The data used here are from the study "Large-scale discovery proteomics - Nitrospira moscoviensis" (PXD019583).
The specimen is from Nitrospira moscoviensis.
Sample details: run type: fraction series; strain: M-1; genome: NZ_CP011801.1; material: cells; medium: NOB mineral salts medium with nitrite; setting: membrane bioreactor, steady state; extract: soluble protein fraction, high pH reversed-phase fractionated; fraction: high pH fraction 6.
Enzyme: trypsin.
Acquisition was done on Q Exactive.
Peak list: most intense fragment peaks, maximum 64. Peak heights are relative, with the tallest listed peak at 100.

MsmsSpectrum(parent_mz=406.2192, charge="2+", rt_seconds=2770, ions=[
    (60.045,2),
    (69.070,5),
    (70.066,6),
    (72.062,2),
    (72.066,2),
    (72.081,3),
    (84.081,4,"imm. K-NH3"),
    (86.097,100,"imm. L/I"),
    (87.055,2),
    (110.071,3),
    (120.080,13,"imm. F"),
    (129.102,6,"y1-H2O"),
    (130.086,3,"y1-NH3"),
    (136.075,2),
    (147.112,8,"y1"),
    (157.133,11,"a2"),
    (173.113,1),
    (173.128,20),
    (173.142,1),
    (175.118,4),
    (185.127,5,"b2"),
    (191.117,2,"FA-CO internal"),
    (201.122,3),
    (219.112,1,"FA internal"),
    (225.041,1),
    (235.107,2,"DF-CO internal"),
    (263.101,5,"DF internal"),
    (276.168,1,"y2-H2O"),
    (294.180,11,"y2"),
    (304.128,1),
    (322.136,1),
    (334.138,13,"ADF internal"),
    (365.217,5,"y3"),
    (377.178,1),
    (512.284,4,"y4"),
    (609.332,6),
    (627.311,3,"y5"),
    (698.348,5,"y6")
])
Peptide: IADFAFK
ID confidence: 99%
Chemical formula: C40H58N8O10
Theoretical neutral mass: 810.4276 Da
Matched intensity: 75%
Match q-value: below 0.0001
Protein: Isocitrate dehydrogenase [NAD] catalytic subunit 5, mitochondrial (IDH, A0A0K2GFJ5)
Protein's organism: Nitrospira moscoviensis
Order taken from the database: none